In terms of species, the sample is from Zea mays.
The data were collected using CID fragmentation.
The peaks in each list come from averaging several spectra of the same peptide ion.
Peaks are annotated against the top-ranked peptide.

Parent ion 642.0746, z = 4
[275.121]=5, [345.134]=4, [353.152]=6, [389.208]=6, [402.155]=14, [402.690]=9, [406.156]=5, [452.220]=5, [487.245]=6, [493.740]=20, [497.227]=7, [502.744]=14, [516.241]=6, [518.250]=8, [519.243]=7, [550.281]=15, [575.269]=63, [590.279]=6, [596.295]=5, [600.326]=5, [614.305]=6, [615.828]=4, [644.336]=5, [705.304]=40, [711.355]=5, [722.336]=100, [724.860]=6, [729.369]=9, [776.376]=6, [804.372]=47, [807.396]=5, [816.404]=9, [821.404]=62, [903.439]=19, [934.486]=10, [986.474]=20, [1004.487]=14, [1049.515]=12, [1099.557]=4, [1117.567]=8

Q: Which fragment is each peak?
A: 722.336: y6, 575.269: y5, 821.404: y7, 804.372: b7, 705.304: b6, 493.740: b9-H2O^2, 986.474: b9-H2O, 903.439: b8, 550.281: b10-H2O^2, 1004.487: b9, 502.744: b9^2, 1049.515: y9, 934.486: y8, 816.404: b15^2, 402.690: b7^2, 518.250: y4, 1117.567: b10, 590.279: b5, 353.152: b6^2, 724.860: y13^2, 389.208: y3, 516.241: y9-H2O^2, 452.220: b8^2, 807.396: b15-H2O^2, 275.121: b2, 644.336: b12^2, 615.828: b11^2, 1099.557: b10-H2O

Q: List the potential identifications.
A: HHM[+15.9949]PADVVTIIGTQDIVFGEVDR
Estimated confidence: 0.99
Other candidates: nothing close

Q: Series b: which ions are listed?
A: b2, b5, b6, b7, b8, b9, b10, b11, b12 and b15.